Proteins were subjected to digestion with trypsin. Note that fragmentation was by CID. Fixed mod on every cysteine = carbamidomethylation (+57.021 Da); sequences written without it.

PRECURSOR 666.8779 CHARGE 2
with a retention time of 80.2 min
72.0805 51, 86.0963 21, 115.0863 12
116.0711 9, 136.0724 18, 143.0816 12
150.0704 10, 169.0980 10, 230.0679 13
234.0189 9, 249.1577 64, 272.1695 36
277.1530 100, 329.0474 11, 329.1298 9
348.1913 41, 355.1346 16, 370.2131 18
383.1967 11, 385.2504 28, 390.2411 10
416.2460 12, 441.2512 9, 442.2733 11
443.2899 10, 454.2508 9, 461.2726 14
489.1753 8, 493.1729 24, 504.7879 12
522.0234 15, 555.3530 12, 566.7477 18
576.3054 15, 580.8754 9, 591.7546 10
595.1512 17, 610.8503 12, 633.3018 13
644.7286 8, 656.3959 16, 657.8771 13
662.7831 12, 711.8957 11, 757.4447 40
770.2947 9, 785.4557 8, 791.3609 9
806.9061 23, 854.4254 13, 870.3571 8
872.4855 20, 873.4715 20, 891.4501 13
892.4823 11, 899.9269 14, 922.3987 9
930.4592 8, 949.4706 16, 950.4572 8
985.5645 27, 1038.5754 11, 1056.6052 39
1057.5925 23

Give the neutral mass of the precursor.
M = (m/z − 1.00728) × 2 = 1331.741 Da.

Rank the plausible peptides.
LYALDTTLGLPR
P(correct): 0.99

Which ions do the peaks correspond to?
272.1695 (y2 +PR); 385.2504 (y3 +L); 442.2733 (y4 +G); 555.3530 (y5 +L); 656.3959 (y6 +T); 757.4447 (y7 +T); 872.4855 (y8 +D); 985.5645 (y9 +L); 1056.6052 (y10 +A); 277.1530 (b2 +LY); 348.1913 (b3 +A); 461.2726 (b4 +L); 576.3054 (b5 +D); 1038.5754 (y10-18); 873.4715 (b8-18); 249.1577 (a2); 657.8771 (precursor-18^2); 86.0963 (Imm-L/I); 136.0724 (Imm-Y)

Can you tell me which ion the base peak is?
That peak, m/z 277.1530, is b2: the first 2 residues (LY), charge 1+.

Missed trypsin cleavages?
Missed cleavages: none.

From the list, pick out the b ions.
b2, b3, b4 and b5.

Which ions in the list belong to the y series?
y2, y3, y4, y5, y6, y7, y8, y9 and y10.